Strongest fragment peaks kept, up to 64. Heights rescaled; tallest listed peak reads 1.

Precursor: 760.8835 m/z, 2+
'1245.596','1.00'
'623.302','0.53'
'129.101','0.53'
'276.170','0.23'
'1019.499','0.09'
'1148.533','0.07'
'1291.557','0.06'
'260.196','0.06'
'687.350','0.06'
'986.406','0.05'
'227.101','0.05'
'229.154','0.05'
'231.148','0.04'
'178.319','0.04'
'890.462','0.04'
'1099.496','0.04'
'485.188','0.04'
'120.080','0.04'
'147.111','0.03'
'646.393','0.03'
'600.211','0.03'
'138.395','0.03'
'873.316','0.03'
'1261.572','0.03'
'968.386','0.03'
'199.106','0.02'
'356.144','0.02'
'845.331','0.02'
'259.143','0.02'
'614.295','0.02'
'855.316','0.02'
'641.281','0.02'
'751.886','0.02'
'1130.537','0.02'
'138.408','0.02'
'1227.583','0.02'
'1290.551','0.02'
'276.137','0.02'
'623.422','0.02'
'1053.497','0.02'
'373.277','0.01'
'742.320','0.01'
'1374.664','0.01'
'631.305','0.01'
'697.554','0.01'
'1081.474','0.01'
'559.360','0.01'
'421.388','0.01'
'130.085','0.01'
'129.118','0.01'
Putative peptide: FKPEEEDSWILK [almost certain, 99%]
Elemental formula: C71H105N15O22 | Monoisotopic mass: 1519.7559 Da | Mass error: -2.2 ppm | Share of listed intensity explained: 85% | Bond coverage: 10 of 11 | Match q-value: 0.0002 | Observed mass: 1519.752 Da | Order not fixed by the main ion series: E6-D7
Assignments:
ion	m/z
imm. F	120.080
y1-H2O	129.101
y1-NH3	130.085
y1	147.111
PE-CO internal	199.106
PE internal	227.101
b2-NH3	259.143
y2	260.196
b2	276.170
PEE internal	356.144
y3	373.277
PEEE internal	485.188
y4	559.360
PEEED internal	600.211
y10-H2O 2+	614.295
y10 2+	623.302
b5	631.305
y5	646.393
y11 2+	687.350
parent-H2O 2+	751.886
y7	890.462
y8	1019.499
y9-H2O	1130.537
y9	1148.533
y10-H2O	1227.583
y10	1245.596
b10	1261.572
b11	1374.664

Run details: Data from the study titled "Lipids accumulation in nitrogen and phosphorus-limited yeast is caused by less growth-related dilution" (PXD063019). Species listed for the study: Yarrowia lipolytica and Rhodotorula toruloides. The sample: strain: IFO0880; material: cells; method: label-free data-dependent acquisition, Orbitrap Fusion Lumos. Proteolytic enzyme: trypsin. The data were collected using HCD fragmentation.